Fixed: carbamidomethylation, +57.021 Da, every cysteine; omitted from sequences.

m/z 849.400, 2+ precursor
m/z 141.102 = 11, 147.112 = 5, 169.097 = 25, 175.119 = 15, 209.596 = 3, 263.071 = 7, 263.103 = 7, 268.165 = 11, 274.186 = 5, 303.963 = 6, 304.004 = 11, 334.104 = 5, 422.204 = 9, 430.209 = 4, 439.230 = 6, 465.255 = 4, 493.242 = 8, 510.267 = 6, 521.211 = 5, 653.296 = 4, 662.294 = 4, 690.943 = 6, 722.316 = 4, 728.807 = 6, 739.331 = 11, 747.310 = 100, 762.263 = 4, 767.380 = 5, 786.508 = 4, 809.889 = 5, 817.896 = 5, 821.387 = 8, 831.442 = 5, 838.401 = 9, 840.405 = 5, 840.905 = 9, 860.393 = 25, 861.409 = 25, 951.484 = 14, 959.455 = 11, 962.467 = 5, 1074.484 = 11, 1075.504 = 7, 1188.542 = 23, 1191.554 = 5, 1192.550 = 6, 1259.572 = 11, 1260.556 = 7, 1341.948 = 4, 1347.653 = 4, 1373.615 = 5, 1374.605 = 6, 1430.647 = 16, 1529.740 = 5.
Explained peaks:
a2	141.10
b2	169.10
y1	175.12
b3	268.17
b5-NH3	422.20
b5	439.23
b6-NH3	493.24
b6	510.27
y4	521.21
b8-NH3	722.32
b8	739.33
y6	747.31
b9-NH3	821.39
b9	838.40
prec-H2O 2+	840.41
prec-H2O 2+ iso1	840.91
y7	860.39
b10	951.48
y8	959.46
y9	1074.48
y10	1188.54
y11	1259.57
y12	1373.62
y13	1430.65
Assignment: PAVGNANDVIPECADR (99%)
Modifications: only the fixed ones
Molecular formula: C69H112N22O26S
Bonds covered: 11 of 15
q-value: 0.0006
Residues the ladder does not order: P1-A2, P11-E12, C13-D15

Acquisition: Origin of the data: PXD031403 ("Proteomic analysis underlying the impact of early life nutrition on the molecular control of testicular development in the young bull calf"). The specimen is from Bos taurus. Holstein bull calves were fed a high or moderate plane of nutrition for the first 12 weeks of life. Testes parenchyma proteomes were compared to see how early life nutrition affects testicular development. The proteins were cleaved with trypsin. MS2 spectra: HCD, acquired on Q Exactive.